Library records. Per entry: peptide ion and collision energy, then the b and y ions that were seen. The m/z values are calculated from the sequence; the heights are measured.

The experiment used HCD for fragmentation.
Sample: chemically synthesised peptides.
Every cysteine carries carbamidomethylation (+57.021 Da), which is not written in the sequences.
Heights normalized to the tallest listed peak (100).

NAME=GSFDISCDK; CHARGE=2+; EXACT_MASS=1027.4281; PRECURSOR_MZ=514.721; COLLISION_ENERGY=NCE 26
Product m/z,norm. int. %,annotation
145.061,16,b2
147.113,4,y1
262.140,6,y2
292.129,3,b3
311.647,2,y5^2+
407.156,22,b4
422.170,12,y3
442.695,44,y7^2+
486.211,2,y8^2+
509.202,85,y4
520.240,7,b5
622.286,68,y5
737.313,100,y6
884.382,35,y7

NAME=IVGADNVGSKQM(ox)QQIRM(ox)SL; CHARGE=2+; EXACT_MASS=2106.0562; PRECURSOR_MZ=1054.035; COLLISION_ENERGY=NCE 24
Product m/z,norm. int. %,annotation
522.270,76,y4
570.288,22,b6
635.354,17,y5
669.357,42,b7
826.416,97,y14^2+
871.454,32,b16^2+
883.930,35,y15^2+
891.472,22,y7
947.959,100,y17^2+
988.488,22,b18^2+
997.493,26,y18^2+
1038.507,29,y8
1069.564,30,b11
1166.566,29,y9
1438.714,71,y12

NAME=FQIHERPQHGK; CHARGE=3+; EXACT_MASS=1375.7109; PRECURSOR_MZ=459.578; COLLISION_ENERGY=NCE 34
Product m/z,norm. int. %,annotation
147.113,9,y1
204.134,27,y2
276.134,48,b2
341.193,13,y3
361.706,2,y6^2+
389.218,3,b3
426.228,13,y7^2+
494.757,88,y8^2+
518.770,2,b8^2+
551.299,100,y9^2+
566.305,9,y5
587.299,2,b9^2+
615.329,20,y10^2+
722.406,8,y6
851.448,19,y7
988.507,5,y8

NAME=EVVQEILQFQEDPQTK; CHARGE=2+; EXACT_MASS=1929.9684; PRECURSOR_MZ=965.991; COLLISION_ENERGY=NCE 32
Product m/z,norm. int. %,annotation
147.113,2,y1
229.118,22,b2
248.160,10,y2
328.187,6,b3
376.219,2,y3
456.245,10,b4
473.272,100,y4
560.767,1,y9^2+
585.288,21,b5
588.299,15,y5
698.372,10,b6
717.341,11,y6
811.456,4,b7
845.400,12,y7
939.515,1,b8
992.468,31,y8
1086.583,1,b9
1120.527,20,y9
1233.611,36,y10
1346.695,16,y11
1458.711,1,b12
1475.738,12,y12
1603.796,4,y13
1702.865,2,y14

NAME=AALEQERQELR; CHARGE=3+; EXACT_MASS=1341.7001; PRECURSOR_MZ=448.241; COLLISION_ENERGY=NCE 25
Product m/z,norm. int. %,annotation
143.081,19,b2
175.119,2,y1
256.166,3,b3
273.156,1,y4^2+
288.203,8,y2
351.206,3,y5^2+
385.208,1,b4
399.709,1,b7^2+
415.728,4,y6^2+
417.246,1,y3
463.738,1,b8^2+
479.757,22,y7^2+
513.267,1,b5
544.278,53,y8^2+
600.820,100,y9^2+
636.339,25,y10^2+
701.405,1,y5

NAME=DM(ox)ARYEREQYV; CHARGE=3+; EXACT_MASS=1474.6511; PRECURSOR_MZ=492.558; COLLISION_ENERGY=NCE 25
Product m/z,norm. int. %,annotation
118.086,23,y1
245.608,1,b4^2+
263.070,3,b2
281.150,10,y2
334.107,1,b3
391.661,1,b6^2+
469.711,1,b7^2+
490.208,1,b4
534.232,3,b8^2+
571.783,2,y8^2+
598.262,100,b9^2+
607.302,27,y9^2+
679.793,88,b10^2+
694.352,1,y5

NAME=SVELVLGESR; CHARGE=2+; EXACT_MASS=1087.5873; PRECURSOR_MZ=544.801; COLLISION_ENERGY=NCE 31
Product m/z,norm. int. %,annotation
175.119,57,y1
187.108,72,b2
262.151,25,y2
316.150,80,b3
429.234,31,b4
448.215,80,y4
561.299,82,y5
660.367,100,y6
773.452,66,y7
902.494,64,y8

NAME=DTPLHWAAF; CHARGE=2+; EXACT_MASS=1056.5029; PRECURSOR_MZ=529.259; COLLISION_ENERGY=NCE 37
Product m/z,norm. int. %,annotation
166.086,100,y1
217.082,33,b2
237.123,18,y2
421.221,2,y7^2+
564.278,10,b5
631.299,7,y5
750.357,7,b6
821.394,11,b7
841.436,4,y7

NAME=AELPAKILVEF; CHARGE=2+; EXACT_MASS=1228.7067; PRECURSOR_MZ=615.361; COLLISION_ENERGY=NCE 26
Product m/z,norm. int. %,annotation
166.086,29,y1
201.087,86,b2
295.129,15,y2
314.171,32,b3
394.197,5,y3
411.224,1,b4
418.766,2,b8^2+
458.779,66,y8^2+
468.300,3,b9^2+
482.261,2,b5
507.281,1,y4
515.321,34,y9^2+
532.821,3,b10^2+
610.356,1,b6
620.365,1,y5
723.440,7,b7
748.460,3,y6
819.497,5,y7
836.524,14,b8
916.550,100,y8
935.592,30,b9
1029.634,10,y9
1064.635,14,b10

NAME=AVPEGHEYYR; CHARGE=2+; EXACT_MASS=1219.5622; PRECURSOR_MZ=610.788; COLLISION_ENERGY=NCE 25
Product m/z,norm. int. %,annotation
171.113,3,b2
175.119,1,y1
338.182,1,y2
412.688,1,y6^2+
477.209,1,y7^2+
501.246,1,y3
525.736,100,y8^2+
575.270,2,y9^2+
630.288,1,y4
767.347,1,y5
824.369,3,y6
953.411,1,y7
1046.458,1,b9
1050.464,11,y8

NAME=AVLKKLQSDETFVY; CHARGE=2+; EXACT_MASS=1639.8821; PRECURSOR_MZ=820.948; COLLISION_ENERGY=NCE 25
Product m/z,norm. int. %,annotation
171.113,19,b2
182.081,4,y1
281.150,16,y2
284.197,9,b3
412.292,3,b4
428.218,4,y3
492.298,3,b9^2+
529.266,2,y4
540.387,6,b5
556.819,4,b10^2+
607.343,15,b11^2+
653.471,11,b6
680.877,75,b12^2+
730.411,100,b13^2+
735.896,6,y12^2+
781.529,16,b7
860.367,1,y7
868.561,3,b8
983.588,5,b9
988.426,1,y8
1101.510,1,y9
1112.631,6,b10
1213.679,7,b11
1229.605,3,y10
1357.700,2,y11
1360.747,8,b12
1459.816,1,b13
1470.784,1,y12